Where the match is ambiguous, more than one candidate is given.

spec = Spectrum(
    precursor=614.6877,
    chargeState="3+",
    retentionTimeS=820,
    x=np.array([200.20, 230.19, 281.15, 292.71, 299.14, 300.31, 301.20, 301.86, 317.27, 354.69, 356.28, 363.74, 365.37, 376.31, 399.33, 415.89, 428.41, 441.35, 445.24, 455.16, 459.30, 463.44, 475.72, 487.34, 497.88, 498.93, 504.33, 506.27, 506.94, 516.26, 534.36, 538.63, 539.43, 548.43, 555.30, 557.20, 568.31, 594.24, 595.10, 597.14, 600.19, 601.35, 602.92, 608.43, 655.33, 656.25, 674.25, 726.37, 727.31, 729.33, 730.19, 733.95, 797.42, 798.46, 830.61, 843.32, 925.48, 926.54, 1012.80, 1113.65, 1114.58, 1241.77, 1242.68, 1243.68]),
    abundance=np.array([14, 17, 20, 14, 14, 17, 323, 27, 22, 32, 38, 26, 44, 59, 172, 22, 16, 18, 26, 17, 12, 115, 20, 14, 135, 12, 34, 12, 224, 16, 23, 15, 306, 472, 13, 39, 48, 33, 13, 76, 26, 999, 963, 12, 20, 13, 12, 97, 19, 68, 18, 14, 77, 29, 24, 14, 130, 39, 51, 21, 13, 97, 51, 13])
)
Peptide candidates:
#1 (tmt)-PQISAAQSTQPQK(tmt) | 99%
Mods: a TMT 6/10/11-plex tag on the N-terminus and a TMT 6/10/11-plex tag on K13; Chemical formula: C74[13C]8H138N20[15N]2O25; Monoisotopic mass: 1841.0413 Da; Share of listed intensity explained: 63%; Bond coverage: 10 of 12; Protein's organism: Homo sapiens; Precursor neutral mass: 1841.041 Da; Order taken from the database: P1-I3
Ions assigned: 376.31 is y(1) +K(tmt); 504.33 is y(2) +Q; 601.35 is y(3) +P; 301.20 is y(3)^2+; 729.33 is y(4) +Q; 365.37 is y(4)^2+; 415.89 is y(5)^2+ +T; 594.24 is y(9)^2+; 568.31 is b(3) +(tmt)-PQI; 726.37 is b(5) +SA; 797.42 is b(6) +A; 399.33 is b(6)^2+; 925.48 is b(7) +Q; 463.44 is b(7)^2+; 506.94 is b(8)^2+ +S; 1113.65 is b(9) +T; 557.20 is b(9)^2+; 1241.77 is b(10) +Q; 497.88 is b(8)-H2O^2+; 548.43 is b(9)-H2O^2+; 727.31 is b(5) isotope; 730.19 is y(4) isotope; 798.46 is b(6) isotope; 926.54 is b(7) isotope; 1114.58 is b(9) isotope; 1242.68 is b(10) isotope

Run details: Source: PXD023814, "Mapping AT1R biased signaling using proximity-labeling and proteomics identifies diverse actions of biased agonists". Organism of origin: Homo sapiens. Experimental condition: material: cells (streptavidin-enriched proximity-labeled proteins); genotype: doxycycline-inducible AT1R-APEX overexpression; extract: biotin-streptavidin enrichment; method: TMT multiplexed labeling, Orbitrap. The enzyme used for digestion was trypsin. Ions fragmented via CID. Fragment m/z values are accurate only to about 0.5.